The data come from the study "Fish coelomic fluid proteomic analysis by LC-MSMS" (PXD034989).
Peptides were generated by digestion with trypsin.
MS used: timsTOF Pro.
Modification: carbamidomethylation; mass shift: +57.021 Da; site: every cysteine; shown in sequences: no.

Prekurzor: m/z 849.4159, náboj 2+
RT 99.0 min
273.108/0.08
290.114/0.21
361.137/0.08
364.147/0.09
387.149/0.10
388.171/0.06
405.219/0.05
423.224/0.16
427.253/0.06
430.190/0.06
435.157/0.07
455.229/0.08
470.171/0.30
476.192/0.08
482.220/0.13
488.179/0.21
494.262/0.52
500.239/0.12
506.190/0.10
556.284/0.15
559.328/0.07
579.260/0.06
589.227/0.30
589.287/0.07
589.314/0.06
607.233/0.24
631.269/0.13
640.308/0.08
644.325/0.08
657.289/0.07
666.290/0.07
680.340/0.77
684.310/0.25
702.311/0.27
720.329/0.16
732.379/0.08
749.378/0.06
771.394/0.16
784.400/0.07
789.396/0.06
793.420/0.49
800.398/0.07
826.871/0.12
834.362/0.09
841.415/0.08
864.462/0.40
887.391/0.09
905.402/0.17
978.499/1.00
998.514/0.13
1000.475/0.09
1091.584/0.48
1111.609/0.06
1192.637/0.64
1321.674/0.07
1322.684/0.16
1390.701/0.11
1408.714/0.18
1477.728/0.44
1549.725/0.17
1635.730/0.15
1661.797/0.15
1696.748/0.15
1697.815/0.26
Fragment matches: 423.22 y3, 494.26 y4, 680.34 y5, 793.42 y6, 864.46 y7, 978.50 y8, 1091.58 y9, 1192.64 y10, 1321.67 y11, 1408.71 y12, 290.11 b3, 506.19 b5, 607.23 b6, 720.33 b7, 834.36 b8, 905.40 b9, 405.22 y3-H2O, 1390.70 y12-H2O, 1477.73 y13-H2O, 1549.73 y14-NH3, 488.18 b5-H2O, 589.23 b6-H2O, 702.31 b7-H2O, 887.39 b9-H2O, 1000.48 b10-H2O, 1697.82 p
Peptide: MASSETINAIWAEFK (99%)
Mods: none | Chemical formula: C76H116N18O24S | Theoretical neutral mass: 1696.8131 Da | Bond coverage: 10 of 14